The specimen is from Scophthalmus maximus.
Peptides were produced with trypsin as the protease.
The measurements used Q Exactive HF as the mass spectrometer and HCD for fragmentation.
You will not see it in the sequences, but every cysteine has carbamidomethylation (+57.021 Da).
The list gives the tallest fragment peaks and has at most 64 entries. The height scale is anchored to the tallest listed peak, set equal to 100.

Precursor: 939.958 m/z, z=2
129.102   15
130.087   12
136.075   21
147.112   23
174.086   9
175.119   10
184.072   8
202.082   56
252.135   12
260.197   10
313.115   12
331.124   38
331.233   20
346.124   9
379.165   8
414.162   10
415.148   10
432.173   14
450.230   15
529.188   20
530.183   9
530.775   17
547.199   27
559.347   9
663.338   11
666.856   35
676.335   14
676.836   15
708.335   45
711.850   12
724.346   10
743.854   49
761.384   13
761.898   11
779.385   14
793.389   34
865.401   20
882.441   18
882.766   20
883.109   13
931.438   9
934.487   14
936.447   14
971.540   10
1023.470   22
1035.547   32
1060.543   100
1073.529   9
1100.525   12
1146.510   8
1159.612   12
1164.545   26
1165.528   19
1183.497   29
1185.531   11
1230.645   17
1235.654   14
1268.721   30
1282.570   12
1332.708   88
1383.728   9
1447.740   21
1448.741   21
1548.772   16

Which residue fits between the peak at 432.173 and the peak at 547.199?
Here the gap is 115.026, a match for aspartate (D) with its residue mass of 115.027.

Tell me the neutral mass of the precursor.
Neutral mass = 2 × (m/z − 1.00728) = 1877.901 Da.

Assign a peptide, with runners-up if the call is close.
{"NSETDPSLTEM[Oxidation]VEVAIK": "99%"}

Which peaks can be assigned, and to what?
- 129.102: y(1)-H2O
- 130.087: y(1)-NH3
- 147.112: y(1)
- 174.086: a(2)
- 184.072: b(2)-H2O
- 202.082: b(2)
- 260.197: y(2)
- 313.115: b(3)-H2O
- 331.124: b(3)
- 331.233: y(3)
- 346.124: internal-ETD
- 414.162: b(4)-H2O
- 415.148: b(4)-NH3
- 432.173: b(4)
- 529.188: b(5)-H2O
- 547.199: b(5)
- 559.347: y(5)
- 666.856: y(12)++
- 931.438: p-NH3++
- 934.487: y(8)
- 971.540: y(9)-CH4SO
- 1035.547: y(9)
- 1235.654: y(11)
- 1332.708: y(12)
- 1383.728: y(13)-CH4SO
- 1447.740: y(13)
- 1448.741: y(13) isotope
- 1548.772: y(14)

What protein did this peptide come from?
Alkaline phosphatase (F2P81_013289, A0A6A4SWZ4), residues 327 to 343; the same sequence is also encoded elsewhere (other genes: 2).